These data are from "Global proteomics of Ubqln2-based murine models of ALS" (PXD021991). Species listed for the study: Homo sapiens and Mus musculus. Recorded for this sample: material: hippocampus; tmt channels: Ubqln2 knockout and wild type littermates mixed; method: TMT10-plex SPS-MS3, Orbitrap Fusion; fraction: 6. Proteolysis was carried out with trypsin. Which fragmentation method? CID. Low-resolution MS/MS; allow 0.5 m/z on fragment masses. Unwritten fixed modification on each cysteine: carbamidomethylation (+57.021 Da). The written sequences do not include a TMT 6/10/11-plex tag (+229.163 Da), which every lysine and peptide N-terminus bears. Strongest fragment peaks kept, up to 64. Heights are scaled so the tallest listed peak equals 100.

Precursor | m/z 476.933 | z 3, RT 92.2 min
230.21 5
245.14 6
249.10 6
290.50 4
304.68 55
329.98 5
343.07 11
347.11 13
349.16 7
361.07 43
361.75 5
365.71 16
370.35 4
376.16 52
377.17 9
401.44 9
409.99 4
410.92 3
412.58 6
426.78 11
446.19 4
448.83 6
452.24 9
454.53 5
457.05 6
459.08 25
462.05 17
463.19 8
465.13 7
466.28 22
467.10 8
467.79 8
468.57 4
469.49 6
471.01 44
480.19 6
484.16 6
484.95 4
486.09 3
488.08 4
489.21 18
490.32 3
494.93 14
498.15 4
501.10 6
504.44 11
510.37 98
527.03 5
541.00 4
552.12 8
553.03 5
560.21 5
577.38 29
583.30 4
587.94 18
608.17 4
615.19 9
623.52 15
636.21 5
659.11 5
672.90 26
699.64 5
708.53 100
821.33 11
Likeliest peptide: LHQLMDLSSR
Confidence in the match: very strong, 98%
Close rivals: none in contention
Mods: only the fixed ones
Molecular formula: C58[13C]4H106N17[15N]O18S
Monoisotopic mass: 1427.7758 Da
Cleavages seen: 7 of 9
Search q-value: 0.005
Source protein: Heat shock 70 kDa protein 12B (Hspa12b, Q9CZJ2)
Protein positions: 255-264
Taxon: Mus musculus
Order taken from the database: S8-R10
Marked peaks:
  304.68 b3++
  343.07 b1
  349.16 y3
  361.07 b4++
  426.78 b5++
  452.24 a2
  462.05 y4
  466.28 y8-H2O++
  471.01 p-H2O+++
  480.19 b2
  484.16 b6++
  577.38 y5
  608.17 b3
  708.53 y6
  821.33 y7